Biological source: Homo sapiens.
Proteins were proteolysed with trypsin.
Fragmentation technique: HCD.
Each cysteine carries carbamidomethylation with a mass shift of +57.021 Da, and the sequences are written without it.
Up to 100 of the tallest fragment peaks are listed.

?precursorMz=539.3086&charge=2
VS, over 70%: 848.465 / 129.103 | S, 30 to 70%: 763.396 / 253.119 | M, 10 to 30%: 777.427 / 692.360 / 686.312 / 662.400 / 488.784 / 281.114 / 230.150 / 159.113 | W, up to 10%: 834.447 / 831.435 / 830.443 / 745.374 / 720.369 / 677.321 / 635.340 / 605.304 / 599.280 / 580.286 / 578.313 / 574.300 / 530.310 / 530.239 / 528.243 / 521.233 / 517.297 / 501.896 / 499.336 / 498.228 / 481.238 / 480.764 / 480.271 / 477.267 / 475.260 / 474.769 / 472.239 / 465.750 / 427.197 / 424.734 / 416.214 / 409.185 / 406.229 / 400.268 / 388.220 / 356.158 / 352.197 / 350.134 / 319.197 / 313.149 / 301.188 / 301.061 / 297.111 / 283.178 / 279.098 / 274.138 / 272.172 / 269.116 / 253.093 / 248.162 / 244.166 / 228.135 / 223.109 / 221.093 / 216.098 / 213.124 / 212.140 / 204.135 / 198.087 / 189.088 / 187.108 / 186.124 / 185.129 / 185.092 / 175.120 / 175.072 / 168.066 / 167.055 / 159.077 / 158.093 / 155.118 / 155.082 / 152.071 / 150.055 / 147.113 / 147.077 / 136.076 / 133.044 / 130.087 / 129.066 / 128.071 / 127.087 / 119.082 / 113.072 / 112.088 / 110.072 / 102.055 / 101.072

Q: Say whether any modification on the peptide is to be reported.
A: No modifications to list.

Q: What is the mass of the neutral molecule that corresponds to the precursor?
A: Neutral mass = 2 × (m/z − 1.00728) = 1076.603 Da.

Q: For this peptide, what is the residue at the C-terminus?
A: The residue is lysine (K).

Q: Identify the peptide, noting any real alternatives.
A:
1. TKADYVRPK [0.99]

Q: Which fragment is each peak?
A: 112.088 is immonium R-NH3, 129.103 is y1-H2O, 130.087 is y1-NH3, 136.076 is immonium Y, 147.113 is y1, 212.140 is b2-H2O, 213.124 is b2-NH3, 230.150 is b2, 244.166 is y2, 283.178 is b3-H2O, 301.188 is b3, 350.134 is ADY internal, 388.220 is a4, 400.268 is y3, 416.214 is b4, 424.734 is y7 2+, 480.271 is y8-NH3 2+, 488.784 is y8 2+, 499.336 is y4, 662.400 is y5, 777.427 is y6, 831.435 is y7-NH3, 834.447 is b7, 848.465 is y7

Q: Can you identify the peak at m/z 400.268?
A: The ion at m/z 400.268 is y3, corresponding to the last 3 residues (RPK), charge 1+.